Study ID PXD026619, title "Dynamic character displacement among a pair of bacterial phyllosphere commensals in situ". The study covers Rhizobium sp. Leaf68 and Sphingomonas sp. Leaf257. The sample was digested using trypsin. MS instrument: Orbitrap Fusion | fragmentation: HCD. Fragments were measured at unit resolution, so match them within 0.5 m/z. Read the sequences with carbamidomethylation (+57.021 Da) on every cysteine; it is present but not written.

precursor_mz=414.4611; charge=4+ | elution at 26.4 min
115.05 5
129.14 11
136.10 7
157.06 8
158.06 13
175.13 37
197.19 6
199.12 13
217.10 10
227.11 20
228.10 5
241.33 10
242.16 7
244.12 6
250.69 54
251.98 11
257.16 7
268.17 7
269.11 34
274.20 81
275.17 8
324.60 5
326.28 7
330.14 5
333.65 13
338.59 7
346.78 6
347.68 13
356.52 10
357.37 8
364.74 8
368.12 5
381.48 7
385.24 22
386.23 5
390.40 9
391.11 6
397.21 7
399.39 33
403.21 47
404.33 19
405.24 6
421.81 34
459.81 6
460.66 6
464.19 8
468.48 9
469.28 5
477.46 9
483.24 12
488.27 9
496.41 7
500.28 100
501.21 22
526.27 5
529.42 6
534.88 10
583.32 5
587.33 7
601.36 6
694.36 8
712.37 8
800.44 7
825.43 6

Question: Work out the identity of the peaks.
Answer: 175.13 is y1+ | 274.20 is y2+ | 403.21 is y3+ | 500.28 is y4+ | 250.69 is y4++ | 587.33 is y5+ | 269.11 is b2+ | 397.21 is b3+ | 199.12 is b3++ | 496.41 is b4+ | 583.32 is b5+ | 712.37 is b6+ | 825.43 is b7+ | 477.46 is b8++ | 534.88 is b9++ | 157.06 is y1-H2O+ | 158.06 is y1-NH3+ | 257.16 is y2-NH3+ | 385.24 is y3-H2O+ | 483.24 is y4-NH3+ | 468.48 is b8-H2O++ | 694.36 is b6-H2O+ or y12++ | 501.21 is y4+ isotope

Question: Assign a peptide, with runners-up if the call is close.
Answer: MHKVSELQDSPEVR (high, 99%)

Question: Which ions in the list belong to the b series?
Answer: b2, b3, b4, b5, b6, b7, b8 and b9.

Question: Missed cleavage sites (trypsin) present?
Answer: 1, located after K3.